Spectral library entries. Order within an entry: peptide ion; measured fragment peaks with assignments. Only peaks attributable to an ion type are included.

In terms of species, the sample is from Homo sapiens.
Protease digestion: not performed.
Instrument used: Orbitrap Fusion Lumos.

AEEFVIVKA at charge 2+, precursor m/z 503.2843
(173.0928 100) a2
(201.0878 94) b2
(805.4852 83) y7
(218.1508 53) y2
(676.4419 45) y6
(430.3041 40) y4
(317.2196 36) y3
(529.3729 35) y5
(376.1883 27) internal EFV
(330.1309 25) b3
(489.2726 23) internal EFVI
(228.1716 18) internal VK
(360.2297 16) internal FVI
(102.0554 13) imm(E)
(576.2686 12) b5
(477.1998 12) b4
(120.0813 11) imm(F)
(277.1195 10) internal EF
(934.5277 10) y8
(787.4744 10) y7-H2O
(459.2985 8) internal FVIV
(358.1776 8) internal EFV-H2O
(213.1607 7) internal VI
(247.1450 7) internal FV
(259.0935 7) internal EE
(249.1243 6) internal EF-CO
(201.1242 6) y2-NH3
(916.5174 6) b8
(548.2734 5) a5
(388.1519 5) internal EEF-H2O
(689.3528 5) b6
(449.2048 4) a4
(185.1656 4) internal VI-CO
(406.1624 3) internal EEF
(341.2561 3) internal IVK
(241.0828 3) internal EE-H2O
(312.2295 3) internal VIV
Estimated probability: 0.99

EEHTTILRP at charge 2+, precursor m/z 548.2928
(1095.5836 100) prec
(837.4965 57) y7
(700.4379 44) y6
(819.4860 25) y7-H2O
(599.3898 20) y5
(962.5081 15) b8-H2O
(396.1526 9) b3
(110.0717 9) imm(H)
(490.7632 7) b8²⁺
(948.5280 7) y8-H2O
(378.1422 7) b3-H2O
(966.5392 6) y8
(272.1728 5) y2
(385.2574 4) y3
(498.3414 4) y4
(231.0982 4) a2
(479.1900 3) b4-H2O
(497.2013 3) b4
(116.0710 3) y1
Estimated probability: 0.99

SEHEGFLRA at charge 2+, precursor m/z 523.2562
(1045.5088 100) prec
(829.4347 77) y7
(692.3749 29) y6
(563.3317 21) y5
(354.1418 8) b3
(110.0716 5) imm(H)
(483.1847 5) b4
(958.4761 4) y8
(189.0875 4) a2
(956.4606 4) b8
(336.1312 4) b3-H2O
(267.1096 3) internal EH
(940.4659 3) y8-H2O
(217.0826 2) b2
(506.3101 1) y4
(455.1896 1) a4
(811.4229 1) y7-H2O
(674.3647 1) y6-H2O
(249.0988 1) internal EH-H2O
Estimated probability: 0.99